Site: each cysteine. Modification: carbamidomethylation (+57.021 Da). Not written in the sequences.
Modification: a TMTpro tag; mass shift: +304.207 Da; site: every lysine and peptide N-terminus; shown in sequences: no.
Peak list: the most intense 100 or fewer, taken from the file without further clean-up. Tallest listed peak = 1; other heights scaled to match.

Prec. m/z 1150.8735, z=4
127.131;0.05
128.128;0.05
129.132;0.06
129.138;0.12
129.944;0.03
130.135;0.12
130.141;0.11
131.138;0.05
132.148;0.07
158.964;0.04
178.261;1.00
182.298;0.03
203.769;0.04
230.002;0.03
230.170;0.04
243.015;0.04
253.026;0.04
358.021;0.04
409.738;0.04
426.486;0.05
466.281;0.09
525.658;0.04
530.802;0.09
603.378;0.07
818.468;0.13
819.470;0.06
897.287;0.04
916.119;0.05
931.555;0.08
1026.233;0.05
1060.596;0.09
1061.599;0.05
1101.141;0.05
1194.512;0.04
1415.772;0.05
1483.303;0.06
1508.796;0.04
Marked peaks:
y13 2+ 1101.141
b3 603.378
b5 818.468
b6 931.555
b7 1060.596
tag reporter 127.131
tag reporter 128.128
tag reporter 129.132
tag reporter 129.138
tag reporter 130.135
tag reporter 130.141
tag reporter 131.138
tag reporter 132.148
b5 M+1 819.470
b7 M+1 1061.599
Possible peptides:
* LNATNIELATVQPGQNFHM[Oxidation]FTKEELEEVIKDI 60%
Observed mass: 4599.465 Da

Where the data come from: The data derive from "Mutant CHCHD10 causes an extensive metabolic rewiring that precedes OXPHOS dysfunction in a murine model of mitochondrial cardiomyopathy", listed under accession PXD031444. Material from Mus musculus was analysed. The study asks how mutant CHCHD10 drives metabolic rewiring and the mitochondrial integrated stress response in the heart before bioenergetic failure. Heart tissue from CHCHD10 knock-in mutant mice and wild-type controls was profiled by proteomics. The peptides result from digestion with trypsin. Run on Orbitrap Fusion Lumos, fragmented with HCD.